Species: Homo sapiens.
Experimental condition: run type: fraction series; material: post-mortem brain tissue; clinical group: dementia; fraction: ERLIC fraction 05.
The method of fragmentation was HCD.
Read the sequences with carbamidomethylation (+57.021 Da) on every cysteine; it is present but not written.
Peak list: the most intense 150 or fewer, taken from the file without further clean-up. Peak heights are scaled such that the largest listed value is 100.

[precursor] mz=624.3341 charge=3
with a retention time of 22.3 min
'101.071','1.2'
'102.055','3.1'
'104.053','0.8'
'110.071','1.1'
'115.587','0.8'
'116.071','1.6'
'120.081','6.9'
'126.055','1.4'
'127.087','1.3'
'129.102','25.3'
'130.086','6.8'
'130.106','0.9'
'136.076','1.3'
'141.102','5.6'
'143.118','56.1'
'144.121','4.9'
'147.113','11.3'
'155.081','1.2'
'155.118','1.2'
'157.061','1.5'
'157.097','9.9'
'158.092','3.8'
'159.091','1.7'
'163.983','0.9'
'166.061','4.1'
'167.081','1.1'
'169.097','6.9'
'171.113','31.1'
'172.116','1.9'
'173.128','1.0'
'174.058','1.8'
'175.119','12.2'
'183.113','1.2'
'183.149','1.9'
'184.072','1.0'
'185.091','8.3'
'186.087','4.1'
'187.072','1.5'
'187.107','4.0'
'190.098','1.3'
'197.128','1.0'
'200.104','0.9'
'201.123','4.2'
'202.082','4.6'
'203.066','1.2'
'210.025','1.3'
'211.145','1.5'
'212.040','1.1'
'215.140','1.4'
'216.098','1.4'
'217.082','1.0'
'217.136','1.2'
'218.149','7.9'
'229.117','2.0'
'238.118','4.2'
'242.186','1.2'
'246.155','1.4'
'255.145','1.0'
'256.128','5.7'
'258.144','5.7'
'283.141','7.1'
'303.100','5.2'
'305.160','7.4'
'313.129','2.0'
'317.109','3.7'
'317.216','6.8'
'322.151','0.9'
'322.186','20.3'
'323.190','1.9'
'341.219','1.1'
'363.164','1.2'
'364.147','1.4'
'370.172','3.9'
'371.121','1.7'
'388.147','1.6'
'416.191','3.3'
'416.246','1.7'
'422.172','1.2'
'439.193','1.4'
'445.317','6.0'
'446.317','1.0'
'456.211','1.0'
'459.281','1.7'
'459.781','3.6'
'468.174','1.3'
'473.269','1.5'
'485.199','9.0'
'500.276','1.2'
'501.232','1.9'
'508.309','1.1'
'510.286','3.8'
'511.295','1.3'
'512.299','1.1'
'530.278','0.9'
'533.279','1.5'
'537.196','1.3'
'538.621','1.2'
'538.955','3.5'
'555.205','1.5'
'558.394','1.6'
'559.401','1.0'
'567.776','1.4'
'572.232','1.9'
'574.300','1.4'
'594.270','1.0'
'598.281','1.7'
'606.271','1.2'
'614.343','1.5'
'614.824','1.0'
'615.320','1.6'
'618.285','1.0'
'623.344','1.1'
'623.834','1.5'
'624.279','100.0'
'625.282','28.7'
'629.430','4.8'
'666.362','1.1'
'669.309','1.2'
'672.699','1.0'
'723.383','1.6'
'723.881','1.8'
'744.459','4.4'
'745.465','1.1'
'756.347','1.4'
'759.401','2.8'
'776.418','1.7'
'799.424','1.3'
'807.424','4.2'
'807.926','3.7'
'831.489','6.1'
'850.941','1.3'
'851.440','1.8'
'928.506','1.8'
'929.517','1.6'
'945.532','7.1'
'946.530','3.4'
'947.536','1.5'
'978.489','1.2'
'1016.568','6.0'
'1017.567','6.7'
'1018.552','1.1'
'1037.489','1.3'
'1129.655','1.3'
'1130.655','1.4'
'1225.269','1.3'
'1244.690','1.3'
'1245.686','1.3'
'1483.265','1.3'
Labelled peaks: y1 = 147.113, y2 = 218.149, y3 = 317.216, y4 = 445.317, y5 = 558.394, y6 = 629.430, y7 = 744.459, y8 = 831.489, y8²⁺ = 416.246, y9 = 945.532, y9²⁺ = 473.269, y10 = 1016.568, y11 = 1129.655, y12 = 1244.690, y13²⁺ = 666.362, y14²⁺ = 723.383, y16²⁺ = 807.424, y16³⁺ = 538.621, y17²⁺ = 850.941, b2 = 171.113, b3 = 258.144, y1-H2O = 129.102, y1-NH3 = 130.086, y2-NH3 = 201.123, y9-NH3 = 928.506, y10-NH3²⁺ = 500.276, a2 = 143.118, int. PA-CO = 141.102, int. SP-CO = 157.097, int. AN-CO = 158.092, int. SP-H2O = 167.081, int. PA = 169.097, int. NS-H2O = 184.072, int. SP = 185.091, int. AN = 186.087, int. DA = 187.072, int. VS = 187.107, int. NS = 202.082, int. SD = 203.066, int. DL = 229.117, int. SPA-H2O = 238.118, int. LK = 242.186, int. SPA = 256.128, int. PAN = 283.141, int. NSD = 317.109, int. SPAN = 370.172, int. ANSD = 388.147, int. PANSD = 485.199, int. PANSDL = 598.281, y1-H2O isotope = 130.106, a2 isotope = 144.121, b2 isotope = 172.116, y4 isotope = 446.317, y5 isotope = 559.401, y14²⁺ isotope = 723.881, y7 isotope = 745.465, y16²⁺ isotope = 807.926, y17²⁺ isotope = 851.440, y9-NH3 isotope = 929.517, y9 isotope = 946.530, y9 2nd isotope = 947.536, y10 isotope = 1017.567, y11 isotope = 1130.655, y12 isotope = 1245.686
Peptide: AVSPANSDLANSDALKVAK
Chance of being right: 99%
Mass error: +0.5 ppm
Explained intensity: 53%
Protein: Dynamin-1 (DNM1, Q05193)
Position in protein: 173-191
Residues whose order the peaks leave open: A1-V2, P4-A5